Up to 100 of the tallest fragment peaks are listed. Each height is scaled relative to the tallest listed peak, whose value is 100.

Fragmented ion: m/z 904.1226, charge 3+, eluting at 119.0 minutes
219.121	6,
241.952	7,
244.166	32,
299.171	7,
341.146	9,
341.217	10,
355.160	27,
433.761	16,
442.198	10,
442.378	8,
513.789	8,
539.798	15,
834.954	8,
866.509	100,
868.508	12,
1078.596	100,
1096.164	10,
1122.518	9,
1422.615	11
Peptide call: EASAWMTILSPAADSTPDPGVQQLPK 60%
Annotation:
866.509,y8
1078.596,y10
244.166,y2
355.160,internal PAAD
433.761,y8++
539.798,y10++
341.146,b4-H2O

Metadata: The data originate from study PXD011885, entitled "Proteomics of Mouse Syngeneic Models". The biological material was derived from Mus musculus. The sample: strain: A20; tumor type: B cell lymphoma; extract: membrane-enriched fraction. For digestion, trypsin was used. Fragment spectra were generated by HCD and measured on Q Exactive.